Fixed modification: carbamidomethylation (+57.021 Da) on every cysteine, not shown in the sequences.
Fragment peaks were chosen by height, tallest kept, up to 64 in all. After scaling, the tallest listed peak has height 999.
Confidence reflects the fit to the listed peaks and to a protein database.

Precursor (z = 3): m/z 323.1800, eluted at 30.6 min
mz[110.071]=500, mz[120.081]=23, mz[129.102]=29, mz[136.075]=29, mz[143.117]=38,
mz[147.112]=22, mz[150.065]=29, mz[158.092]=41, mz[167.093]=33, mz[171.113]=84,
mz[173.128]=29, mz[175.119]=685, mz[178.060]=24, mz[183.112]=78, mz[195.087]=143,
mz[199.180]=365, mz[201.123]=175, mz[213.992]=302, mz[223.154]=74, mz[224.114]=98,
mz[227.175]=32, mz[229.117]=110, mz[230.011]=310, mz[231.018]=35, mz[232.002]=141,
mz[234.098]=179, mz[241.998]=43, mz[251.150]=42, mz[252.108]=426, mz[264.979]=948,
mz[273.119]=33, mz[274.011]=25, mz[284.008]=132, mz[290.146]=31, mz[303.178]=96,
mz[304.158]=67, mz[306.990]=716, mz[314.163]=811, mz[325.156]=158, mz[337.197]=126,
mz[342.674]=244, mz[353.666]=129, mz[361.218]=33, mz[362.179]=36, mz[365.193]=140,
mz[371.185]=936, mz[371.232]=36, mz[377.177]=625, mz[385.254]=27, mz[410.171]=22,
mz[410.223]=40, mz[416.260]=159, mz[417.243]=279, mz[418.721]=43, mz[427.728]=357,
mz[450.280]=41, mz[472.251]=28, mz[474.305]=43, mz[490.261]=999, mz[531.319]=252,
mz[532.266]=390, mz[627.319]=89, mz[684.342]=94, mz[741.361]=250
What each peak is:
  110.07 H immonium
  143.12 LG-CO internal
  158.09 y1-NH3
  167.09 GH-CO internal
  171.11 LG internal
  173.13 LS-CO internal
  175.12 y1
  183.11 LS-H2O internal
  195.09 GH internal
  199.18 a2
  201.12 LS internal
  223.15 HL-CO internal
  227.18 b2
  251.15 HL internal
  252.11 GGH internal
  273.12 y2-NH3
  290.15 y2
  314.16 y5²⁺
  342.67 y6²⁺
  362.18 y7-H2O²⁺
  365.19 LGGH internal
  371.19 y7²⁺
  377.18 y3
  418.72 y8-H2O²⁺
  427.73 y8²⁺
  472.25 y4-H2O
  490.26 y4
  627.32 y5
  684.34 y6
  741.36 y7
Best candidate: ILGGHLSDR, 90%
Calculated mass: 966.5247 Da | Mass error: -6.7 ppm | Cleavages seen: 8 of 8 | Measured neutral mass: 966.518 Da | Stretches of unproven order: none

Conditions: Species: Homo sapiens. The experiment used HCD for fragmentation.